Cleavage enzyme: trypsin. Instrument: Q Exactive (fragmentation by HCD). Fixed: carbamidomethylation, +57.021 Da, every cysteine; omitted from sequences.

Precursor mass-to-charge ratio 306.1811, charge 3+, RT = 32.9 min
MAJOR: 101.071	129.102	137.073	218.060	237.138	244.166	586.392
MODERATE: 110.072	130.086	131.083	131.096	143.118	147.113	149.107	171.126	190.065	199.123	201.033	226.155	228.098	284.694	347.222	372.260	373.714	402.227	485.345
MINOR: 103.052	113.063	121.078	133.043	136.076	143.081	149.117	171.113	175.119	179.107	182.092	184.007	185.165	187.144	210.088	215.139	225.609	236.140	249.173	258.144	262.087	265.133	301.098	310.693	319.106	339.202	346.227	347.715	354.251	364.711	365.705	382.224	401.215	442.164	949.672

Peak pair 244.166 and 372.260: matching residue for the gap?
Measured gap 128.094 versus residue mass 128.095: a match to lysine (K).

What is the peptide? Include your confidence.
* LGCTIKPK (confidence 99%)

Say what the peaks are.
| m/z | ion |
|---|---|
| 147.113 | y1 |
| 244.166 | y2 |
| 372.260 | y3 |
| 485.345 | y4 |
| 586.392 | y5 |
| 373.714 | y6^2+ |
| 402.227 | y7^2+ |
| 171.113 | b2 |
| 129.102 | y1-H2O |
| 130.086 | y1-NH3 |
| 226.155 | y2-H2O |
| 354.251 | y3-H2O |
| 284.694 | y5-H2O^2+ |
| 364.711 | y6-H2O^2+ |
| 143.118 | a2 |
| 301.098 | int GCT-H2O |
| 319.106 | int GCT |
| 133.043 | imm C(cam) |

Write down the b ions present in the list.
b2.